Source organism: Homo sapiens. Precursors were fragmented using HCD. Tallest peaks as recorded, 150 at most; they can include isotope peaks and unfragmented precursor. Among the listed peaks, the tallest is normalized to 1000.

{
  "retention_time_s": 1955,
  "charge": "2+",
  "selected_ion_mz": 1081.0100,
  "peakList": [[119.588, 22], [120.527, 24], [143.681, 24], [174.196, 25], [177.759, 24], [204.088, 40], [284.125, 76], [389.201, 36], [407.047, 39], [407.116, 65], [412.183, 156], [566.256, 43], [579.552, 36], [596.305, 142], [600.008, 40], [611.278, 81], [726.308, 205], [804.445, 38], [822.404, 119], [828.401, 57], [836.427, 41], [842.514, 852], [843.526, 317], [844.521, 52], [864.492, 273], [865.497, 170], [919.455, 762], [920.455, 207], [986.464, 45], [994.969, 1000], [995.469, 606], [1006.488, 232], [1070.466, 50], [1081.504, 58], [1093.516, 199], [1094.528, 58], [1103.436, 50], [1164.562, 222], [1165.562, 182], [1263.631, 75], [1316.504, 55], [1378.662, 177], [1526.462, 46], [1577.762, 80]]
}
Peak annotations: 596.305 y5; 822.404 y7; 919.455 y8; 1006.488 y9; 1093.516 y10; 1164.562 y11; 1263.631 y12; 1378.662 y13; 1577.762 y15; 994.969 y19++; 986.464 y19-NH3++; 566.256 b6-H2O; 284.125 int(PGE); 412.183 int(PGEQ); 611.278 int(PGEQAQ); 920.455 y8 iso1; 995.469 y19++ iso1; 1094.528 y10 iso1; 1165.562 y11 iso1
Call: TAPGEQAQDVASSPPESSFQK
How sure: very strong
Lower-ranked matches: nothing close
Modified residues: none
Formula: C91H141N25O36
Theoretical neutral mass: 2159.9971 Da
Mass error: +3.9 ppm
Order taken from the database: T1-A2, P3-Q6, A7-Q8, P15-E16, S17-K21